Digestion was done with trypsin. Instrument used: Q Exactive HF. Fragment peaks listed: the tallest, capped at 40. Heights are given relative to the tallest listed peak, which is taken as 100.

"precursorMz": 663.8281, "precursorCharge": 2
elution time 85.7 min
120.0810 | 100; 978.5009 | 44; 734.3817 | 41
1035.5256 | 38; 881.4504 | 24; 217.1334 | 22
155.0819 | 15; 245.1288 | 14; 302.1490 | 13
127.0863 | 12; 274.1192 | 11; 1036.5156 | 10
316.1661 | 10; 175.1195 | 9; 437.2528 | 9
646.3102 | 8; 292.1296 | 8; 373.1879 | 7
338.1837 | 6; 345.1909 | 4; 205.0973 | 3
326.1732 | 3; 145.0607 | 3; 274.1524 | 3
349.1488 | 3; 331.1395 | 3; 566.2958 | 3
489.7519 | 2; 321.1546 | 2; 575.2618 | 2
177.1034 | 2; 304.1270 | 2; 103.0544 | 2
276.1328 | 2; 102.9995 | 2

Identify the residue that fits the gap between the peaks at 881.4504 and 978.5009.
A difference of 97.0505 is observed; it matches proline (P), residue mass 97.0528.

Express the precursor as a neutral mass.
It is 1325.642 Da, since (m/z − 1.00728) × 2 gives that value.

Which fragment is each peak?
120.0810 [immonium F]; 127.0863 [int GP-CO]; 145.0607 [b2]; 155.0819 [int GP]; 175.1195 [y1]; 177.1034 [int GF-CO]; 205.0973 [int GF]; 217.1334 [int PF-CO]; 245.1288 [int PF]; 274.1192 [b3-H2O]; 292.1296 [b3]; 302.1490 [int FGP]; 316.1661 [int PFA]; 321.1546 [y2-NH3]; 326.1732 [int PEV]; 331.1395 [b4-H2O]; 338.1837 [y2]; 349.1488 [b4]; 373.1879 [int GPFA]; 437.2528 [y3]; 489.7519 [y8(2+)]; 566.2958 [y4]; 575.2618 [b6-H2O]; 646.3102 [b7-H2O]; 734.3817 [y6]; 881.4504 [y7]; 978.5009 [y8]; 1035.5256 [y9]

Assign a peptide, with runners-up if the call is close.
SGFGPFAPEVYR [99%]

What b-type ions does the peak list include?
b2, b3 and b4.

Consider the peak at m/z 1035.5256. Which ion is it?
At m/z 1035.5256 the ion is y9, which denotes the last 9 residues (GPFAPEVYR), charge 1+.

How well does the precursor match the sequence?
By calculation the m/z is 663.8275, which means an error of +0.9 ppm.

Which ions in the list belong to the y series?
y1, y2, y3, y4, y6, y7, y8 and y9.